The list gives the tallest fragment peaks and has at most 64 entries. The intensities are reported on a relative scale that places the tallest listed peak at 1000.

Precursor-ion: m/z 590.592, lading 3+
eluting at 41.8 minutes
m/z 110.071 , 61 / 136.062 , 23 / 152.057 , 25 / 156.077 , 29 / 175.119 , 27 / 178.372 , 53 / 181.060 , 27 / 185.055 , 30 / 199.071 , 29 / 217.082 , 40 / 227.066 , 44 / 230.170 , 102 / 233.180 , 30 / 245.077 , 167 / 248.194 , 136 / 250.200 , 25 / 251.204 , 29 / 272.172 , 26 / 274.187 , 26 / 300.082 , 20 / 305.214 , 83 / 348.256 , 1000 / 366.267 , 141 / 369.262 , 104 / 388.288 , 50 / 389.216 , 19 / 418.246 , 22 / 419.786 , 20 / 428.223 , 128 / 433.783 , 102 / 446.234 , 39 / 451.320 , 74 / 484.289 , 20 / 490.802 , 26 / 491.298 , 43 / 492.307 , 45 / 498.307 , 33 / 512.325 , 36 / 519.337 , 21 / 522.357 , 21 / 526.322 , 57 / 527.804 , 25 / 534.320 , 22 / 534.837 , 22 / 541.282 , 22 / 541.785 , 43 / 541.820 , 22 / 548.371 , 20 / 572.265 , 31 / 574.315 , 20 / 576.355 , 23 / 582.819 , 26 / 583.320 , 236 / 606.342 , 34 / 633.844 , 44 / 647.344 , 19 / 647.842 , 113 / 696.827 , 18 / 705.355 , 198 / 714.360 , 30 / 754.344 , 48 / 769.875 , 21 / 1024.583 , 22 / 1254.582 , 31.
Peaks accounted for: b1++ at 369.262, b2++ at 433.783, b3++ at 491.298, b6++ at 696.827, b7++ at 754.344, y2-H2O+ at 245.077, b5-H3PO4++ at 583.320, b6-H3PO4++ at 647.842, b7-H3PO4++ at 705.355, b8-H3PO4++ at 769.875, whole tag at 305.214
Interpretation: (+304.21)-K(+304.21)EDS(+79.97)DEDED - confident, 99%
Mods: a TMTpro tag on the N-terminus, a TMTpro tag on K1 and phosphorylation on S4 | Explained intensity: 28% | Peptide ends: one end was not made by the enzyme | Stretches of unproven order: S4-E6, E8-D9

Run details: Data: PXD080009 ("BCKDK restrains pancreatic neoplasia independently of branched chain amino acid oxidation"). organism=Mus musculus. Recorded for this sample: material: pancreas tissue; extract: phosphopeptide enrichment (Fe-NTA). Protease: trypsin. Fragmentation: HCD; instrument: Orbitrap Fusion Lumos.